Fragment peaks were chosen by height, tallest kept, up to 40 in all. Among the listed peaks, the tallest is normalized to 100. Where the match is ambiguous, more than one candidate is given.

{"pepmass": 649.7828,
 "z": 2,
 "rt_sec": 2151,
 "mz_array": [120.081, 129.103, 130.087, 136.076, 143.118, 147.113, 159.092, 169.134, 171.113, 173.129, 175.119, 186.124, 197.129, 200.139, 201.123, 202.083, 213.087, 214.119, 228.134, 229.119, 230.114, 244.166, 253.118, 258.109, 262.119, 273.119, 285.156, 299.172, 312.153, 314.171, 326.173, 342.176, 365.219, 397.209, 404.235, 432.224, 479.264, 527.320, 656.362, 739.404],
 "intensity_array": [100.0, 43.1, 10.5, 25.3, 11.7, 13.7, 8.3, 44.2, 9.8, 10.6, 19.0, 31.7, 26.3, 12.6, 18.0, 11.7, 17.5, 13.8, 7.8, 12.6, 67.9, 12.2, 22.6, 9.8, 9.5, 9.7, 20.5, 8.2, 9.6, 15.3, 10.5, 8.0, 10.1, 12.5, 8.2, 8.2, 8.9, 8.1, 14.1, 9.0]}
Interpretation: unidentified
Observed mass: 1297.551 Da

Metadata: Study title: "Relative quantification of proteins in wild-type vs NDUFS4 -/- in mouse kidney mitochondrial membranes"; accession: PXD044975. The sample was taken from Mus musculus. Sample conditions: material: kidney mitochondrial membranes; genotype: Ndufs4 knockout (-/-); health: Leigh syndrome model; time: age 4-5 weeks. Proteins were cut into peptides with trypsin. The measurements used Q Exactive HF as the mass spectrometer and HCD for fragmentation.